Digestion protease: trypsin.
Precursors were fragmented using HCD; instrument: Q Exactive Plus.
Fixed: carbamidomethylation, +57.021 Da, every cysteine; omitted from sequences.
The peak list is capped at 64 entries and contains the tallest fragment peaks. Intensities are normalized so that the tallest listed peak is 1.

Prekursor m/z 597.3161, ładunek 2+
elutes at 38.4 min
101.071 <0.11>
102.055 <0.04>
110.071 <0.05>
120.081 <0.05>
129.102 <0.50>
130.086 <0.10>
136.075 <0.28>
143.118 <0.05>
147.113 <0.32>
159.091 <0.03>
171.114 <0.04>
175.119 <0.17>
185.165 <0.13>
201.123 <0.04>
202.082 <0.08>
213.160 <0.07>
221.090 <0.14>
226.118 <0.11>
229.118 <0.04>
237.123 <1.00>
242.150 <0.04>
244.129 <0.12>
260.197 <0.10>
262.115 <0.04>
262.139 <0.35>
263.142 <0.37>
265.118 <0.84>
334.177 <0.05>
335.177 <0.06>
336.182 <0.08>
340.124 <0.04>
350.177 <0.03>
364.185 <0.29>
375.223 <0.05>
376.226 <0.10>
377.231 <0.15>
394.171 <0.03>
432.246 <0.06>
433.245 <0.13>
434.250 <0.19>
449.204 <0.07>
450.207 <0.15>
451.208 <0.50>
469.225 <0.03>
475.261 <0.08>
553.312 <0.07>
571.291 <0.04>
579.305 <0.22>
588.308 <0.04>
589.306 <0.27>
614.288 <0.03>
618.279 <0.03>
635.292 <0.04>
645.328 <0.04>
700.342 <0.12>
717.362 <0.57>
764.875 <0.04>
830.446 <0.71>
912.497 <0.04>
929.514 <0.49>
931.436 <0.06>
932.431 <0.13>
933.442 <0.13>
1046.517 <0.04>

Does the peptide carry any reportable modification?
None.

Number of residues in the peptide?
A total of 10 residues.

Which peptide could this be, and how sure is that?
TYVIQNSNVR, very strong

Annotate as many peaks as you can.
101.071	Q immonium
136.075	Y immonium
175.119	y1
185.165	int. VI-CO
202.082	int. NS
213.160	int. VI
237.123	a2
242.150	int. IQ
265.118	b2
350.177	y6-H2O^2
364.185	b3
475.261	y4
571.291	y5-H2O
588.308	prec-H2O^2
589.306	y5
700.342	y6-NH3
717.362	y6
830.446	y7
929.514	y8